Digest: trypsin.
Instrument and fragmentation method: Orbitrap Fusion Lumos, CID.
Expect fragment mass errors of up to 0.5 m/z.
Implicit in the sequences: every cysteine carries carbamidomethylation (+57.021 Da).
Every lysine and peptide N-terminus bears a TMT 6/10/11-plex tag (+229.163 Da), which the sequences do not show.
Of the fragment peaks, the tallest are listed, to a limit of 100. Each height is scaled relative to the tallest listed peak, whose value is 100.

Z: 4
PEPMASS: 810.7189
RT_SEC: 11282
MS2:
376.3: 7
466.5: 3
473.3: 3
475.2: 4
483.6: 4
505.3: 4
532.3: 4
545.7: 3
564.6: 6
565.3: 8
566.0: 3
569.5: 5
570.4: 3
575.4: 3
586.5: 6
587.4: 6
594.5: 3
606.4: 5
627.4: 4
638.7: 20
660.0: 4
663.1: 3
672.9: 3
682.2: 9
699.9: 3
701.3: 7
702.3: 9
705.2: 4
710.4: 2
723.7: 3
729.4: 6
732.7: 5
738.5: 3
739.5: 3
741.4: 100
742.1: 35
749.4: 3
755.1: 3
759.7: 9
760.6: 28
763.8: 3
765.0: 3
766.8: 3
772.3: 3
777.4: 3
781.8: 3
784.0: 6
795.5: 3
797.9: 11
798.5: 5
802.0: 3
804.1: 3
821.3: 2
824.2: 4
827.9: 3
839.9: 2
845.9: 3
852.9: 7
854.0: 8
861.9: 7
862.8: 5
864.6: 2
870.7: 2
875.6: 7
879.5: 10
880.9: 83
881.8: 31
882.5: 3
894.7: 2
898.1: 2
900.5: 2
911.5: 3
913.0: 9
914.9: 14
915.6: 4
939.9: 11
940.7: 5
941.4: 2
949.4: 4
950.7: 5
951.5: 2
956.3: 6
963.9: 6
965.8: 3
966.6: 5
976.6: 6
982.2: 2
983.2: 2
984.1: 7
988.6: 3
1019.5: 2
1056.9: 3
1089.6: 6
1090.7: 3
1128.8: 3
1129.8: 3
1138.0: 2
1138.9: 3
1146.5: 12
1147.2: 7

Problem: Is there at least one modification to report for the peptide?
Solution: No reportable modification.

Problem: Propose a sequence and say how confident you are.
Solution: LLLPVAEYFSGVQLPPHLSPFVTEK
Match probability: 99%

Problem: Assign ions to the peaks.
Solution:
376.3 → y1
505.3 → y2
569.5 → b3
606.4 → y3
682.2 → b10²⁺
741.4 → y11²⁺
797.9 → y12²⁺
880.9 → b14²⁺
939.9 → y15²⁺
1146.5 → b19²⁺

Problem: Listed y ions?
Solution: y1, y2, y3, y11, y12 and y15.